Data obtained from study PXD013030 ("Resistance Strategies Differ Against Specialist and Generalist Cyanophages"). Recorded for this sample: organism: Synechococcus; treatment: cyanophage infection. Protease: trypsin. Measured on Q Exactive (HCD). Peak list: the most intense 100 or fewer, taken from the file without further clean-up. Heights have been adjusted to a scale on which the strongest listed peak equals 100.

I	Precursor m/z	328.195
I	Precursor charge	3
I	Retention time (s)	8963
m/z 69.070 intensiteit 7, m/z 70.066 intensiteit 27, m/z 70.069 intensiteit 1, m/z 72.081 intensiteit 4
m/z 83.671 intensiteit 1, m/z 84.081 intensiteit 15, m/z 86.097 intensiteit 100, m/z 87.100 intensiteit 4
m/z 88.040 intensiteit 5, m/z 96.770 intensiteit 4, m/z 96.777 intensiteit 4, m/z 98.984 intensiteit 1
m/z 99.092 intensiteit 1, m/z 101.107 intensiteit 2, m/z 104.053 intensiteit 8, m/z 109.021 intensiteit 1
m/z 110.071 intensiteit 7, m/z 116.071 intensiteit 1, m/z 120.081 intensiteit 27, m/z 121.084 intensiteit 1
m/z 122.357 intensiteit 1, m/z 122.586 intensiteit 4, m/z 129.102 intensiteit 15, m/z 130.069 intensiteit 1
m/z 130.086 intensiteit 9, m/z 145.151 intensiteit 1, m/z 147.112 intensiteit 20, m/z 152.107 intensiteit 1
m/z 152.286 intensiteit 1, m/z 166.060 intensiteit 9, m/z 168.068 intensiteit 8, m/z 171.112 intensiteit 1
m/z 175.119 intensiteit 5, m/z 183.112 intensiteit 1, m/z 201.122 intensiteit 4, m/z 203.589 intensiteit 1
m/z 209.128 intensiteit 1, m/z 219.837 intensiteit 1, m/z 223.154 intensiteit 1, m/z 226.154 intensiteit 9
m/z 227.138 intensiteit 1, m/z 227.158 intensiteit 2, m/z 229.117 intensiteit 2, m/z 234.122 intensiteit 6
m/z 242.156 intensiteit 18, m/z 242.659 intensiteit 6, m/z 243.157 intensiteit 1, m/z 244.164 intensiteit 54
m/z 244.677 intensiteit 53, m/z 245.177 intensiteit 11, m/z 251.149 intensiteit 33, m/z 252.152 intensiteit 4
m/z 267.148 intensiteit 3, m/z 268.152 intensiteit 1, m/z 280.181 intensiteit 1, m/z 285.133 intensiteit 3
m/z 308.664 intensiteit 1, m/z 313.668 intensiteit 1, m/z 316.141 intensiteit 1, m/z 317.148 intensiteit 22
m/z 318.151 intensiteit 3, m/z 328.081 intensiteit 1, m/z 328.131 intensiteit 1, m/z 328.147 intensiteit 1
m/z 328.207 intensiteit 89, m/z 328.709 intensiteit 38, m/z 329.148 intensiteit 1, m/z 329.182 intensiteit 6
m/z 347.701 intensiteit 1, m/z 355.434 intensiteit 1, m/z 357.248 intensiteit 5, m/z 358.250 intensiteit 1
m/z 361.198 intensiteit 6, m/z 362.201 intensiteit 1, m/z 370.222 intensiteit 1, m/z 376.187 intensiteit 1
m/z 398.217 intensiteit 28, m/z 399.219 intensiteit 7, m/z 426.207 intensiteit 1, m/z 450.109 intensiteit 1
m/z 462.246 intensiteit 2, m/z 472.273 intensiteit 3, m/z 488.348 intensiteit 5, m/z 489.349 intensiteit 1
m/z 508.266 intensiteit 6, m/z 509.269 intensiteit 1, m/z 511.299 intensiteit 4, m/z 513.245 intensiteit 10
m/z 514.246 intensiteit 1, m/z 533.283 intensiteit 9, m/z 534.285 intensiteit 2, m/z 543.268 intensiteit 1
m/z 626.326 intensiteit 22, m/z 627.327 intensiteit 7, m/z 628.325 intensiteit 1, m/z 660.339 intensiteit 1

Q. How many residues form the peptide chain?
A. 8 residues in total.

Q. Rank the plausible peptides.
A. IHFLDIPK - high, 99%

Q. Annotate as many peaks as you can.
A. 86.097 Imm-L/I | 244.164 y2 | 251.149 b2 | 398.217 b3 | 70.066 Imm-P | 120.081 Imm-F | 626.326 b5 | 147.112 y1 | 129.102 y1-H2O | 84.081 Imm-K-NH3 | 513.245 internal-HFLD | 226.154 y2-H2O | 130.086 y1-NH3 | 399.219 b3 M+1 | 110.071 Imm-H | 627.327 b5 M+1 | 88.040 Imm-D | 357.248 y3 | 87.100 Imm-L/I M+1 | 201.122 internal-LD-CO | 252.152 b2 M+1 | 511.299 b4 | 122.586 y2 2+ | 472.273 y4 | 285.133 internal-HF | 101.107 Imm-K | 229.117 internal-LD | 227.158 y2-H2O M+1 | 358.250 y3 M+1 | 121.084 Imm-F M+1 | 223.154 a2 | 313.668 b5 2+ | 227.138 y2-NH3 | 376.187 internal-FLD | 514.246 internal-HFLD M+1 | 628.325 b5 M+2 | 370.222 a3

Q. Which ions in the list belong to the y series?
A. y1, y2, y3 and y4.

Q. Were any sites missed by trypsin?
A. No.